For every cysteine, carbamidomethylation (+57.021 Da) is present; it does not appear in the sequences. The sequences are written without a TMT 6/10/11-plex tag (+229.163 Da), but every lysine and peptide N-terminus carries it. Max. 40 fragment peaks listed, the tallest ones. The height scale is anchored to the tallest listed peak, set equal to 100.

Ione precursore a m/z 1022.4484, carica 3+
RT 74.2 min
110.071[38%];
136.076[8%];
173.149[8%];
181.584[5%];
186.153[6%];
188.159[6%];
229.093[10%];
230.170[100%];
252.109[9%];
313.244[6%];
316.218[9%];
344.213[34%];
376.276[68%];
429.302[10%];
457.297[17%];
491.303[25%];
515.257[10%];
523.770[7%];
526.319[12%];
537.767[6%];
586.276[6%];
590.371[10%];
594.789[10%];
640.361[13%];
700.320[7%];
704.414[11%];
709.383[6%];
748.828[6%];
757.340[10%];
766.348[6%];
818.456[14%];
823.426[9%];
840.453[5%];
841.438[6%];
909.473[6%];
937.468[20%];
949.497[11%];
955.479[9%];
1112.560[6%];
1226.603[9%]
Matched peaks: y1+ +K (376.276) | y2+ +D (491.303) | y3+ +V (590.371) | y4+ +N (704.414) | y5+ +N (818.456) | y6+ +M (949.497) | y7+ +Y (1112.560) | y8+ +N (1226.603) | b1+ +N (344.213) | b2+ +L (457.297) | b3-H3PO4+ (526.319) | b4-H3PO4+ (640.361) | a1+ (316.218) | a2+ (429.302) | int NN (229.093) | int NH (252.109) | imm H (110.071) | imm Y (136.076) | intact tag (230.170)
Interpretation: NLS(ph)NS(ph)NNHNNNNINYMNNVDK (weak, 60%); alternatively NLS(ph)NSNNHNNNNINY(ph)MNNVDK (very weak, 30%); alternatively NLSNS(ph)NNHNNNNINY(ph)MNNVDK (very weak, 5%)

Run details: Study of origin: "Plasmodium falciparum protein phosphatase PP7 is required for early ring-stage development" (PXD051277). The origin of the sample is Plasmodium falciparum 3D7. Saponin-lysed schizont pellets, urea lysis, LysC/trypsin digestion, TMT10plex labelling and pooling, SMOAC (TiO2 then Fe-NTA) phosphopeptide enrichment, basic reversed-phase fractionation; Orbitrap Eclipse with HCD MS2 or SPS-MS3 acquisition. The sample: strain: 3D7 DiCre PP7-HA:loxP; material: schizonts (saponin-lysed parasite pellet); medium: RPMI 1640 with Albumax II in human erythrocytes; extract: SMOAC phosphopeptide enrichment, basic reversed-phase fractionation; tmt channels: vehicle (DMSO) vs rapamycin-induced PP7 disruption, 5 each; fraction: fraction 4. Peptides were generated by digestion with trypsin. Acquired on Orbitrap Eclipse with HCD.